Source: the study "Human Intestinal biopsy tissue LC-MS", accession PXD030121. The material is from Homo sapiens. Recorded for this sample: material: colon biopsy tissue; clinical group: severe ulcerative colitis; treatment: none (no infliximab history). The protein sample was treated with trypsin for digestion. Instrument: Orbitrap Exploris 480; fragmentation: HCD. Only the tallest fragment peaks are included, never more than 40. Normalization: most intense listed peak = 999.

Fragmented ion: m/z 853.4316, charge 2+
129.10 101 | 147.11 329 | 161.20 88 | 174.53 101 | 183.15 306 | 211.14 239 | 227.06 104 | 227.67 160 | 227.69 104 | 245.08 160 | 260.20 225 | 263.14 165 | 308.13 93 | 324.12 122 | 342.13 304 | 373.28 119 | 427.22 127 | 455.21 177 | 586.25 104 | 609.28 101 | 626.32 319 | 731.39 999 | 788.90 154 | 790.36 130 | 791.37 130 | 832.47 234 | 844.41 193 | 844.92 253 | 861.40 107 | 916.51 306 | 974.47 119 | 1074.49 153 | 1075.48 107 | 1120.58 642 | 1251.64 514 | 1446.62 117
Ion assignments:
147.11 y1
260.20 y2
373.28 y3
916.51 y7
1120.58 y9
1251.64 y10
626.32 y10^2
731.39 y12^2
788.90 y13^2
245.08 b2
342.13 b3
455.21 b4
586.25 b5
129.10 y1-18
227.06 b2-18
324.12 b3-18
427.22 a4
844.41 prec-18^2
183.15 PI-28 internal
211.14 PI internal
Best candidate: EDPIMGFHQMFLLK
Confidence: high
Elemental formula: C79H120N18O20S2
Source protein: Nuclear transport factor 2 (NUTF2, P61970)
Species: Homo sapiens
Measured neutral mass: 1704.849 Da
Order not fixed by the main ion series: G6-F7, H8-F11